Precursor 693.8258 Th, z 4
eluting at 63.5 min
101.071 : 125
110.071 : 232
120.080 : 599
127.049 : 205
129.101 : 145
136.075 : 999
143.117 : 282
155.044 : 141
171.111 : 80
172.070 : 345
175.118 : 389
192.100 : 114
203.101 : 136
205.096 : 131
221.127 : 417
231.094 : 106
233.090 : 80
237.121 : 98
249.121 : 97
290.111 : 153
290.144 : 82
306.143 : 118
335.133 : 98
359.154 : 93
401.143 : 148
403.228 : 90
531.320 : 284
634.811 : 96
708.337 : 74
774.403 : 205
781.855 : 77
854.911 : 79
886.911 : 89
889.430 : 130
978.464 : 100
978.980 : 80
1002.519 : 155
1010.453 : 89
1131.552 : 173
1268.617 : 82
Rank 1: GNYTFGLTEQVM[+15.9949]FHEIDQDKIDR
Estimated confidence: confident, 99%
PTMs: oxidation on M12
Calculated monoisotopic mass: 2771.2861 Da
Explained intensity: 82%
Cleavages seen: 13 of 22
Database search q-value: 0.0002
Species: Streptomyces coelicolor
Residues the ladder does not order: G1-N2, T4-V11, Q18-D19
Marked peaks:
101.071 : 125 = Imm-Q
110.071 : 232 = Imm-H
120.080 : 599 = Imm-F
127.049 : 205 = n/a
129.101 : 145 = n/a
136.075 : 999 = Imm-Y
143.117 : 282 = internal-GL-CO
155.044 : 141 = b2-NH3
171.111 : 80 = internal-GL
172.070 : 345 = b2
175.118 : 389 = y1
192.100 : 114 = n/a
203.101 : 136 = internal-TE-CO
205.096 : 131 = internal-FG
221.127 : 417 = internal-TF-CO
231.094 : 106 = internal-TE
233.090 : 80 = n/a
237.121 : 98 = n/a
249.121 : 97 = internal-TF
290.111 : 153 = n/a
290.144 : 82 = y2
306.143 : 118 = internal-TFG
335.133 : 98 = b3
359.154 : 93 = internal-TEQ
401.143 : 148 = n/a
403.228 : 90 = y3
531.320 : 284 = y4
634.811 : 96 = y10²⁺
708.337 : 74 = y11²⁺
774.403 : 205 = y6
781.855 : 77 = y12²⁺
854.911 : 79 = n/a
886.911 : 89 = y14-NH3²⁺
889.430 : 130 = y7
978.464 : 100 = n/a
978.980 : 80 = n/a
1002.519 : 155 = y8
1010.453 : 89 = n/a
1131.552 : 173 = y9
1268.617 : 82 = y10

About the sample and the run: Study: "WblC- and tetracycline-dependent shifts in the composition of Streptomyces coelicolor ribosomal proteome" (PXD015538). The sample is from Streptomyces coelicolor A3(2). The study tests whether the antibiotic-responsive transcription factor WblC (WhiB7) changes the protein composition of ribosomes during tetracycline stress in Streptomyces coelicolor. 70S ribosome fractions from untreated wild type, tetracycline-treated wild type and tetracycline-treated ΔwblC cells were compared by label-free quantitative proteomics. YEME cultures treated with 0.25 µg/ml tetracycline for 2 h; 70S ribosomes purified by sucrose gradient, urea denatured, reduced, alkylated, trypsin digested, C18 cleaned; nanoLC C18 100 min gradient, Q Exactive HCD, label-free quantification in MaxQuant. Recorded for this sample: strain: A3(2); material: 70S ribosome fraction; genotype: wild type; treatment: untreated. Protein cleavage by trypsin. The mass spectrometer used was Q Exactive, with HCD as the fragmentation method.